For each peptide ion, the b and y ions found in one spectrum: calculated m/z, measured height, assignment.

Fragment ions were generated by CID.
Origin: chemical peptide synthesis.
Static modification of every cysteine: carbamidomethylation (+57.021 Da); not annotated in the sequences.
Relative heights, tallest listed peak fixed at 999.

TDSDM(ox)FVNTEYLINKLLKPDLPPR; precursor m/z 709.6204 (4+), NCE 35
BEGIN PEAKS
217.082 = 20 "b2"
304.114 = 10 "b3"
347.698 = 50 "y6 2+"
369.224 = 30 "y3"
411.745 = 30 "y7 2+"
419.141 = 10 "b4"
482.309 = 150 "y4"
506.324 = 20 "y13 3+"
524.829 = 20 "y9 2+"
560.678 = 60 "y14 3+"
566.176 = 20 "b5"
588.877 = 20 "y10 2+"
597.336 = 30 "y5"
603.693 = 20 "y15 3+"
637.375 = 60 "y16 3+"
645.898 = 60 "y11 2+"
675.389 = 200 "y17 3+"
694.388 = 260 "y6"
702.440 = 50 "y12 2+"
757.435 = 350 "y19 3+"
758.982 = 90 "y13 2+"
785.391 = 40 "b20 3+"
806.447 = 220 "y20 3+"
812.313 = 20 "b7"
822.483 = 40 "y7"
823.086 = 30 "b21 3+"
840.514 = 130 "y14 2+"
844.789 = 200 "y21 3+"
873.800 = 999 "y22 3+"
894.411 = 20 "b15 2+"
905.035 = 40 "y15 2+"
912.142 = 110 "y23 3+"
935.567 = 20 "y8"
950.953 = 10 "b16 2+"
955.559 = 50 "y16 2+"
1007.496 = 20 "b17 2+"
1012.581 = 70 "y17 2+"
1062.115 = 40 "y18 2+"
1071.543 = 10 "b18 2+"
1135.649 = 10 "y19 2+"
END PEAKS

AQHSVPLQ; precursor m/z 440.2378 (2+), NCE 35
BEGIN PEAKS
147.076 = 250 "y1"
260.160 = 40 "y2"
337.162 = 30 "b3"
340.690 = 20 "y6 2+"
357.213 = 999 "y3"
367.203 = 40 "b7 2+"
404.719 = 10 "y7 2+"
424.194 = 30 "b4"
456.282 = 20 "y4"
523.262 = 769 "b5"
620.315 = 40 "b6"
680.373 = 20 "y6"
733.399 = 609 "b7"
END PEAKS

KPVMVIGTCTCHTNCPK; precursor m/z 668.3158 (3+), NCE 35
BEGIN PEAKS
226.155 = 80 "b2"
244.166 = 40 "y2"
325.223 = 20 "b3"
363.223 = 10 "b7 2+"
378.677 = 40 "y6 2+"
404.196 = 40 "y3"
413.746 = 30 "b8 2+"
456.264 = 90 "b4"
458.692 = 30 "y7 2+"
509.216 = 20 "y8 2+"
518.239 = 70 "y4"
544.286 = 30 "b10 2+"
555.332 = 110 "b5"
589.231 = 110 "y9 2+"
619.287 = 220 "y5"
624.301 = 90 "b11 2+"
639.755 = 50 "y10 2+"
692.830 = 30 "b12 2+"
724.808 = 340 "y12 2+"
725.438 = 70 "b7"
743.354 = 60 "b13 2+"
756.346 = 120 "y6"
774.342 = 260 "y13 2+"
800.376 = 40 "b14 2+"
826.486 = 40 "b8"
839.862 = 679 "y14 2+"
880.391 = 150 "b15 2+"
889.396 = 360 "y15 2+"
916.376 = 90 "y7"
928.917 = 160 "b16 2+"
937.923 = 999 "y16 2+"
1017.424 = 50 "y8"
1087.564 = 20 "b10"
1177.455 = 30 "y9"
1278.502 = 20 "y10"
1335.524 = 50 "y11"
1448.608 = 20 "y12"
END PEAKS

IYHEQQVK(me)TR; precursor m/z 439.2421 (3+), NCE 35
BEGIN PEAKS
277.155 = 50 "b2"
387.235 = 50 "y6 2+"
414.214 = 50 "b3"
418.277 = 10 "y3"
451.756 = 180 "y7 2+"
520.780 = 999 "b8 2+"
543.256 = 20 "b4"
601.817 = 230 "y9 2+"
773.463 = 10 "y6"
END PEAKS

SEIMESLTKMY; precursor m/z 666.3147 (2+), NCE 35
BEGIN PEAKS
217.082 = 40 "b2"
313.122 = 569 "y2"
328.178 = 10 "y5 2+"
330.166 = 100 "b3"
441.217 = 170 "y3"
461.206 = 60 "b4"
501.735 = 30 "y8 2+"
510.258 = 559 "b9 2+"
542.264 = 190 "y4"
558.277 = 30 "y9 2+"
575.778 = 450 "b10 2+"
590.249 = 200 "b5"
622.799 = 20 "y10 2+"
655.348 = 70 "y5"
677.281 = 70 "b6"
742.380 = 80 "y6"
790.365 = 140 "b7"
871.423 = 90 "y7"
891.413 = 320 "b8"
1002.463 = 80 "y8"
1019.508 = 969 "b9"
1115.547 = 40 "y9"
1150.548 = 999 "b10"
END PEAKS

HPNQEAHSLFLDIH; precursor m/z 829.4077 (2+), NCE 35
BEGIN PEAKS
235.119 = 60 "b2"
269.161 = 130 "y2"
384.188 = 70 "y3"
451.199 = 10 "b8 2+"
497.272 = 60 "y4"
507.741 = 20 "b9 2+"
581.275 = 60 "b10 2+"
606.263 = 30 "b5"
637.817 = 50 "b11 2+"
644.340 = 110 "y5"
655.330 = 20 "y11 2+"
677.300 = 60 "b6"
695.331 = 779 "b12 2+"
712.352 = 280 "y12 2+"
751.873 = 300 "b13 2+"
757.424 = 50 "y6"
760.878 = 999 "y13 2+"
814.359 = 30 "b7"
844.456 = 80 "y7"
901.391 = 30 "b8"
981.515 = 60 "y8"
1014.475 = 80 "b9"
1052.552 = 70 "y9"
1161.544 = 70 "b10"
1181.595 = 20 "y10"
1274.628 = 100 "b11"
1309.654 = 120 "y11"
1389.655 = 260 "b12"
1423.696 = 390 "y12"
1502.739 = 230 "b13"
1520.749 = 10 "y13"
END PEAKS

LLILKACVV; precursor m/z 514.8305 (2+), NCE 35
BEGIN PEAKS
217.155 = 20 "y2"
227.175 = 360 "b2"
340.259 = 180 "b3"
377.185 = 50 "y3"
401.746 = 160 "y7 2+"
406.757 = 40 "b7 2+"
448.222 = 50 "y4"
453.344 = 140 "b4"
456.291 = 260 "b8 2+"
458.288 = 20 "y8 2+"
576.317 = 220 "y5"
581.438 = 40 "b5"
652.476 = 40 "b6"
689.401 = 410 "y6"
802.486 = 999 "y7"
812.506 = 110 "b7"
911.575 = 230 "b8"
915.570 = 20 "y8"
END PEAKS

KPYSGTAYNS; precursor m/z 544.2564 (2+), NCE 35
BEGIN PEAKS
220.093 = 250 "y2"
226.155 = 125 "b2"
383.156 = 62 "y3"
389.218 = 125 "b3"
476.250 = 125 "b4"
491.735 = 999 "b9 2+"
555.241 = 62 "y5"
612.262 = 62 "y6"
634.320 = 125 "b6"
699.294 = 125 "y7"
705.357 = 437 "b7"
862.358 = 125 "y8"
868.420 = 749 "b8"
982.463 = 125 "b9"
END PEAKS

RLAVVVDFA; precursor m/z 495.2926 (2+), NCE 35
BEGIN PEAKS
237.123 = 70 "y2"
319.721 = 20 "b6 2+"
341.230 = 10 "b3"
352.150 = 90 "y3"
377.235 = 110 "b7 2+"
440.298 = 70 "b4"
451.219 = 999 "y4"
539.366 = 190 "b5"
550.287 = 40 "y5"
638.435 = 230 "b6"
649.356 = 10 "y6"
753.462 = 380 "b7"
900.530 = 20 "b8"
END PEAKS

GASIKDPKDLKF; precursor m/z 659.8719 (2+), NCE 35
BEGIN PEAKS
216.098 = 10 "b3"
294.181 = 50 "y2"
329.182 = 30 "b4"
407.265 = 130 "y3"
456.743 = 40 "b9 2+"
457.277 = 40 "b5"
513.285 = 130 "b10 2+"
522.292 = 50 "y4"
552.327 = 30 "y9 2+"
572.304 = 529 "b6"
577.332 = 999 "b11 2+"
595.843 = 120 "y10 2+"
631.361 = 20 "y11 2+"
650.387 = 300 "y5"
747.440 = 569 "y6"
797.452 = 40 "b8"
862.467 = 90 "y7"
912.479 = 230 "b9"
990.562 = 60 "y8"
1025.563 = 160 "b10"
END PEAKS

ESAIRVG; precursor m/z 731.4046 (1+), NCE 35
BEGIN PEAKS
288.119 = 60 "b3"
331.209 = 30 "y3"
401.203 = 20 "b4"
444.293 = 40 "y4"
515.330 = 60 "y5"
557.304 = 559 "b5"
602.362 = 999 "y6"
656.373 = 220 "b6"
END PEAKS

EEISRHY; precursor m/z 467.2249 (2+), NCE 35
BEGIN PEAKS
182.081 = 154 "y1"
259.092 = 154 "b2"
338.182 = 230 "y5 2+"
376.688 = 307 "b6 2+"
402.704 = 154 "y6 2+"
459.209 = 999 "b4"
562.273 = 230 "y4"
675.357 = 307 "y5"
752.369 = 154 "b6"
END PEAKS

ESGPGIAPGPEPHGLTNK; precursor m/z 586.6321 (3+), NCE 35
BEGIN PEAKS
525.272 = 40 "y10 2+"
541.262 = 30 "b6"
573.799 = 310 "y11 2+"
609.317 = 999 "y12 2+"
612.299 = 20 "b7"
665.859 = 30 "y13 2+"
694.370 = 20 "y14 2+"
742.896 = 60 "y15 2+"
771.407 = 20 "y16 2+"
END PEAKS

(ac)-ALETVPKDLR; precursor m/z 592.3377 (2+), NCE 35
BEGIN PEAKS
175.119 = 20 "y1"
227.139 = 30 "b2"
288.203 = 899 "y2"
314.692 = 10 "y5 2+"
356.182 = 40 "b3"
403.230 = 10 "y3"
414.751 = 50 "y7 2+"
457.229 = 60 "b4"
479.272 = 50 "y8 2+"
535.814 = 70 "y9 2+"
556.298 = 20 "b5"
628.378 = 470 "y5"
727.446 = 100 "y6"
828.494 = 140 "y7"
896.472 = 999 "b8"
957.536 = 40 "y8"
END PEAKS